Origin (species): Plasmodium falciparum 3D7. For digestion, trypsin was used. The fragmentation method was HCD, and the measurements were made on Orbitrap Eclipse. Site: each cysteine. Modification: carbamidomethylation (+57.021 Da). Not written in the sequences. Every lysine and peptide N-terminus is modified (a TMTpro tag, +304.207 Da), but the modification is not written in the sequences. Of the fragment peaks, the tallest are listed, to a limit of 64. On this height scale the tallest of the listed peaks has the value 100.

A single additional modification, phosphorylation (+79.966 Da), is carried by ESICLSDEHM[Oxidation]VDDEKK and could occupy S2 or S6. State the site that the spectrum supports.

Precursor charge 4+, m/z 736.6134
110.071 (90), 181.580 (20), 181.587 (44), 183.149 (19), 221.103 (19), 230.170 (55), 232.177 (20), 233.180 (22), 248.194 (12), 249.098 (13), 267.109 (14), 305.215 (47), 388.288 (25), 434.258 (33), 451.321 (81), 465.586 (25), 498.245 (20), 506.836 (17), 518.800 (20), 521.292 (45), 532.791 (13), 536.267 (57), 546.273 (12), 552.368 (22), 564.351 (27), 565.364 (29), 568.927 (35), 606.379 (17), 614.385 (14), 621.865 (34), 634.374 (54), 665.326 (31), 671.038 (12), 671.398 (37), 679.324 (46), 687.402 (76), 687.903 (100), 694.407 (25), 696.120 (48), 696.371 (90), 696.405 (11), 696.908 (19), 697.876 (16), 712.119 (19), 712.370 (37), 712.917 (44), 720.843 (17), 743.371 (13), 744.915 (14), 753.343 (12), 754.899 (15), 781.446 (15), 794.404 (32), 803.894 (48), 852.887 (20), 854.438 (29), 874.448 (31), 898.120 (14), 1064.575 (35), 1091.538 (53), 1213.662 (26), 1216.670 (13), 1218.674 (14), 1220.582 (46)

Result: site S6, ESICLS[Phospho]DEHM[Oxidation]VDDEKK. The site that agrees with b2 at 521.292, b3 at 634.374 and b4 at 794.404 is S6 and not S2.

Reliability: secure, 99%
Peak annotations: immonium H (110.071), y1 (451.321), b3 (634.374), b7-H3PO4 (1091.538), whole tag (305.215), b9-H3PO4 2+ (679.324), b8-H3PO4 (1220.582), b2 (521.292), y7-CH4SO 2+ (712.917), y6 2+ (671.398), precursor-H3PO4 4+ M+1 (712.370), y5 2+ (621.865), b1 (434.258), b4 (794.404), y4 2+ (564.351), precursor-H3PO4 4+ (712.119), a3 (606.379), y3 2+ (506.836), y7 2+ (744.915)